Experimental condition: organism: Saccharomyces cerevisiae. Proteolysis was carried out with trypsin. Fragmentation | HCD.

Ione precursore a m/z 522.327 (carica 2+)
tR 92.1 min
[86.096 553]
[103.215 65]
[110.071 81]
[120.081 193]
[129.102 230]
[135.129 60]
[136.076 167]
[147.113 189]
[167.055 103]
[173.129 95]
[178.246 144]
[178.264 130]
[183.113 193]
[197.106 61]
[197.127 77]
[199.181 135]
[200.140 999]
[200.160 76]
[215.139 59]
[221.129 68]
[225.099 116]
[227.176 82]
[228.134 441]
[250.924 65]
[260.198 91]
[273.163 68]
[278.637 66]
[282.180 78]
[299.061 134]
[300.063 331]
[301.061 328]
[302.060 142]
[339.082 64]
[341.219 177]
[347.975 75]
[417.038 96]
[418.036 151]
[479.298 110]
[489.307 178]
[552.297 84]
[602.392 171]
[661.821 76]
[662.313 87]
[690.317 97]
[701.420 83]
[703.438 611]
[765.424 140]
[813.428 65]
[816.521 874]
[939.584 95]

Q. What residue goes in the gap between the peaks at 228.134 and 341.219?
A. Observed 113.085, residue mass 113.084, matched to leucine or isoleucine (L/I).

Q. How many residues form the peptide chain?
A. Its length is 9 residues.

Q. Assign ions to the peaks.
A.
| m/z | ion |
|---|---|
| 86.096 | imm L/I |
| 129.102 | y1-H2O |
| 147.113 | y1 |
| 197.127 | internal-LT-H2O |
| 199.181 | internal-LL-CO |
| 200.140 | a2 |
| 215.139 | internal-LT |
| 227.176 | internal-LL |
| 228.134 | b2 |
| 260.198 | y2 |
| 341.219 | b3 |
| 489.307 | y4 |
| 602.392 | y5 |
| 703.438 | y6 |
| 816.521 | y7 |

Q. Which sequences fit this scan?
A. NLLTLTQIK [0.99]

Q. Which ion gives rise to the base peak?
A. The annotation at m/z 200.140 is a2, which stands for the first 2 residues (NL), charge 1+, minus CO.

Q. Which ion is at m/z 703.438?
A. The ion y6 gives the peak at m/z 703.438; it corresponds to the last 6 residues (TLTQIK), charge 1+.